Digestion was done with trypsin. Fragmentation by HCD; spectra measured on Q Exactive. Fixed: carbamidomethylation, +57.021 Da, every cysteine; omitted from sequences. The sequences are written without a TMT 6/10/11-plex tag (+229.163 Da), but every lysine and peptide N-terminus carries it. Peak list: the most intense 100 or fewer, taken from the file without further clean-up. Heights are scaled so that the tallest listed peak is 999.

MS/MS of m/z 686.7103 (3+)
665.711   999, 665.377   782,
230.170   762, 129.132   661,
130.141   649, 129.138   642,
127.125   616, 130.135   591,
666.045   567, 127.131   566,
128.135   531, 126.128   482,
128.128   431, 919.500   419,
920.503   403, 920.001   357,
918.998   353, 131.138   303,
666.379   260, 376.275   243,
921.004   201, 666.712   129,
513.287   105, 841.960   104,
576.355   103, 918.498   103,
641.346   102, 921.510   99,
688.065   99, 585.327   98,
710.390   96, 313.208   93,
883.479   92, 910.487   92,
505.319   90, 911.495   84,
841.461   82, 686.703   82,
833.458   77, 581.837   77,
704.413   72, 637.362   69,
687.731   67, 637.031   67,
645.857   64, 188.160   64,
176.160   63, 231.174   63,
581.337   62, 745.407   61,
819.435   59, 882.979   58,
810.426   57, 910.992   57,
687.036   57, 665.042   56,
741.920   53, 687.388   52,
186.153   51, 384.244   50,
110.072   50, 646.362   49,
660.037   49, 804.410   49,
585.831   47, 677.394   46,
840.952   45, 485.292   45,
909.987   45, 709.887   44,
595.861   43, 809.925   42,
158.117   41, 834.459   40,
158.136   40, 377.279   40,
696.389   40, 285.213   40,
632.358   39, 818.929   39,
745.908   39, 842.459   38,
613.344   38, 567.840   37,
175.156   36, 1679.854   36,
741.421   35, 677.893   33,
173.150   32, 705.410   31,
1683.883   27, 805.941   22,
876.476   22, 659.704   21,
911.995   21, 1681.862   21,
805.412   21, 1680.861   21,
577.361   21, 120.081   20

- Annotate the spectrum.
  376.275 -> y1; 505.319 -> y2; 576.355 -> y3; 704.413 -> y4; 833.458 -> y5; 595.861 -> y6²⁺; 677.394 -> y7²⁺; 741.421 -> y8²⁺; 805.941 -> y9²⁺; 841.461 -> y10²⁺; 384.244 -> b2-CH4SO; 513.287 -> b3-CH4SO; 641.346 -> b4-CH4SO; 804.410 -> b5-CH4SO; 665.377 -> p-CH4SO³⁺; 230.170 -> whole tag; 126.128 -> reporter ion; 127.125 -> reporter ion; 127.131 -> reporter ion; 128.128 -> reporter ion; 128.135 -> reporter ion; 129.132 -> reporter ion; 129.138 -> reporter ion; 130.135 -> reporter ion; 130.141 -> reporter ion; 131.138 -> reporter ion; 231.174 -> whole tag M+1; 377.279 -> y1 M+1; 577.361 -> y3 M+1; 665.711 -> p-CH4SO³⁺ M+1; 666.045 -> p-CH4SO³⁺ M+2; 666.379 -> p-CH4SO³⁺ M+3; 677.893 -> y7²⁺ M+1; 741.920 -> y8²⁺ M+1; 805.412 -> b5-CH4SO M+1; 834.459 -> y5 M+1; 841.960 -> y10²⁺ M+1; 842.459 -> y10²⁺ M+2

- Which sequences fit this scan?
  M[Oxidation]AEQYKEQAEK
Estimated probability: 99%

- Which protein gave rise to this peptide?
  Myosin-11 (Myh11, O08638), residues 1864 to 1874.

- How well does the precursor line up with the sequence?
  By calculation the m/z is 686.7097, which means an error of +0.9 ppm.